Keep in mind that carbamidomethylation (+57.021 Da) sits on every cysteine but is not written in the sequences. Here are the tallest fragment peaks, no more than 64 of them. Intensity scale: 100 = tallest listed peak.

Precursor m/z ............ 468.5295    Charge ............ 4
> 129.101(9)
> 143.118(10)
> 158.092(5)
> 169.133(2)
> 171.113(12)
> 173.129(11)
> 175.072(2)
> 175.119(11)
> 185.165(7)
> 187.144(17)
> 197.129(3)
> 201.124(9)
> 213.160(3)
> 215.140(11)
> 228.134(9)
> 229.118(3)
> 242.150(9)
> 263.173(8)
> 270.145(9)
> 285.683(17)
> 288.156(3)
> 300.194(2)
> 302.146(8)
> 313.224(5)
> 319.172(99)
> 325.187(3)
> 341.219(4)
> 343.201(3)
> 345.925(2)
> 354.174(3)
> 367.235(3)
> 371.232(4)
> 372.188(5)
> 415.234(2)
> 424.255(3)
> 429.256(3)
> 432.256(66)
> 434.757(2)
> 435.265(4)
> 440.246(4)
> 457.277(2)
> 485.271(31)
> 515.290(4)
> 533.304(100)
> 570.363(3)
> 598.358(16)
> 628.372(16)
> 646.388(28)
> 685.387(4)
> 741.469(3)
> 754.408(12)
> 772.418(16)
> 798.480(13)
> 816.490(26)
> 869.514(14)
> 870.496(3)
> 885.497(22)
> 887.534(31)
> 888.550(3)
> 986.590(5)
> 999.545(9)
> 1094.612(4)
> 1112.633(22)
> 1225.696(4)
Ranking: {"AGKDLISSLVAGLLTIGSR": "99%"}
Elemental formula: C82H147N23O26
Monoisotopic mass: 1870.0888 Da
Intensity explained: 91%
Backbone bonds with an ion: 14 of 18
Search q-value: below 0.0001
Protein: ATP citrate synthase (acl1, A0A8S8ZNB4)
Organism: Sordaria macrospora
Measured neutral mass: 1870.089 Da
Stretches of unproven order: A1-D4, G17-S18
Matched peaks:
mz,ion
175.119,y1
319.172,y3
432.256,y4
533.304,y5
646.388,y6
816.490,y8
887.534,y9
986.590,y10
372.188,b4
485.271,b5
598.358,b6
685.387,b7
343.201,b7²⁺
772.418,b8
885.497,b9
1112.633,b12
1225.696,b13
158.092,y1-NH3
302.146,y3-NH3
415.234,y4-NH3
515.290,y5-H2O
628.372,y6-H2O
741.469,y7-H2O
371.232,y7-H2O²⁺
798.480,y8-H2O
869.514,y9-H2O
870.496,y9-NH3
435.265,y9-H2O²⁺
354.174,b4-H2O
754.408,b8-H2O
1094.612,b12-H2O
457.277,a5
570.363,a6
143.118,int(VA-CO)
171.113,int(VA)
173.129,int(IS-CO)
175.072,int(SS)
185.165,int(LV-CO)
187.144,int(LT-CO)
197.129,int(LT-H2O)
201.124,int(IS)
213.160,int(LV)
215.140,int(LT)
228.134,int(VAG)
229.118,int(DL)
242.150,int(AGL)
270.145,int(ISS-H2O)
288.156,int(ISS)
300.194,int(SLV)
341.219,int(LVAG)

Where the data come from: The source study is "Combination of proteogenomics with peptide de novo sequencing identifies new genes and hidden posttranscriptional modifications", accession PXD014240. Origin (species): Sordaria macrospora. Experimental condition: strain: R19027 (wild type); genotype: wild type; genome: PRJNA391581; material: mycelium; time: 7 days; medium: BMM liquid medium; method: trypsin digestion, pH 8. The protease used was trypsin.